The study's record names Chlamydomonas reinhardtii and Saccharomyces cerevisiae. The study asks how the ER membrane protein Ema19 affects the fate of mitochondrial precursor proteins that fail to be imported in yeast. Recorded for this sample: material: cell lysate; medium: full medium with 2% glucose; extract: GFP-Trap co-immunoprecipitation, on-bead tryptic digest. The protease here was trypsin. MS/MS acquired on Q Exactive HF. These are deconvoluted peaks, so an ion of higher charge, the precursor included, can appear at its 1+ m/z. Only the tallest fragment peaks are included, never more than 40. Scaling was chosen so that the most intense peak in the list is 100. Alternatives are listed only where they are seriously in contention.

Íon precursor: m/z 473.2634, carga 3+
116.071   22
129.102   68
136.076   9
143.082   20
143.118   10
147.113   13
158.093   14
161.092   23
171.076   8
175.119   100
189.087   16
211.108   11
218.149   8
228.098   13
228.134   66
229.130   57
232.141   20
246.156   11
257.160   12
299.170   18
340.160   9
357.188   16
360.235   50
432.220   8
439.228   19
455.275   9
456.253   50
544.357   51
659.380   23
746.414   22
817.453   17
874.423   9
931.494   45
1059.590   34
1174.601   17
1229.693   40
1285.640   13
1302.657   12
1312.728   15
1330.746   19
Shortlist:
1) STGLKNASDALKGR (firm, 99%)
Explained intensity: 52%
Bond coverage: 11 of 13
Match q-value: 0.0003
Residues whose order the peaks leave open: G3-L4, A10-L11
Peak assignments: 158.093 [y1-NH3]; 161.092 [a2]; 171.076 [b2-H2O]; 175.119 [y1]; 189.087 [b2]; 228.098 [b3-H2O]; 232.141 [y2]; 360.235 [y3]; 544.357 [y5]; 659.380 [y6]; 746.414 [y7]; 817.453 [y8]; 874.423 [b9]; 931.494 [y9]; 1059.590 [y10]; 1229.693 [y12]; 1312.728 [y13-H2O]; 1330.746 [y13]